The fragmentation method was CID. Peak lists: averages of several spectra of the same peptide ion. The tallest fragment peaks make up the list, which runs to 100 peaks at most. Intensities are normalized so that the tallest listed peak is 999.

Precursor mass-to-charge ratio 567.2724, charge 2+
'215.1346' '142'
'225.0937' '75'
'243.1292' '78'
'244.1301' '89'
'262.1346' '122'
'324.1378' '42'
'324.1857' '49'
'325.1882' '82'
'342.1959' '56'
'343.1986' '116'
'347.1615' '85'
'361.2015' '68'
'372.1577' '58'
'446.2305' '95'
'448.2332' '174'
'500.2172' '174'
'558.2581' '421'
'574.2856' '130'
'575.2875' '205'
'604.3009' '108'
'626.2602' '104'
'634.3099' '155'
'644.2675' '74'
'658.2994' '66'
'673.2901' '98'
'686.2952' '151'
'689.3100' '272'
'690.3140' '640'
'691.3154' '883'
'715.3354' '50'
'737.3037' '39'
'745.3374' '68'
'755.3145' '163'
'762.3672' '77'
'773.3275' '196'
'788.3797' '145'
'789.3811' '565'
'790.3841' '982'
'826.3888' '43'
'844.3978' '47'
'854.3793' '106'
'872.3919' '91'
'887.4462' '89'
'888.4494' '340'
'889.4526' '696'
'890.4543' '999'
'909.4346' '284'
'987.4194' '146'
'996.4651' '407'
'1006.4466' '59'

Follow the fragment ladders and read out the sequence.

With m/z 567.2724 and charge 2+, the precursor has a neutral mass of 1132.530 Da.

y series (read from the C-terminus; start 19.018, water plus a proton):
y2 262.1346: +243.1168 = a gap that may be D + K, or G + W, or R + S (this step gives no order)
y3 361.2015: +99.0669 = V
y4 448.2332: +87.0317 = S
y5 634.3099: +186.0767 = W
y6 762.3672: +128.0573 = Q
y7 909.4346: +147.0674 = F
y8 996.4651: +87.0305 = S
From the final y ion to the whole peptide (MH+): 137.07 = H

b series, read from the N-terminus, beginning at a proton (1.007):
b2 225.0937: +224.0864 = a gap that may be H + S (this step gives no order)
b3 372.1577: +147.0640 = F
b4 500.2172: +128.0595 = Q
b5 686.2952: +186.0780 = W
b6 773.3275: +87.0323 = S
b7 872.3919: +99.0644 = V
b8 987.4194: +115.0275 = D
From the last b ion up to MH+ less water: 128.11 = K

Matched to HSFQWSVDK, 1132.530 Da calc.

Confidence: 0.99
What each peak is: [(225.0937, "b2"), (244.1301, "y2-18"), (262.1346, "y2"), (361.2015, "y3"), (372.1577, "b3"), (448.2332, "y4"), (500.2172, "b4"), (558.2581, "p-18^2+"), (634.3099, "y5"), (658.2994, "a5"), (686.2952, "b5"), (745.3374, "y6-17"), (755.3145, "b6-18"), (762.3672, "y6"), (773.3275, "b6"), (844.3978, "a7"), (854.3793, "b7-18"), (872.3919, "b7"), (909.4346, "y7"), (987.4194, "b8"), (996.4651, "y8")]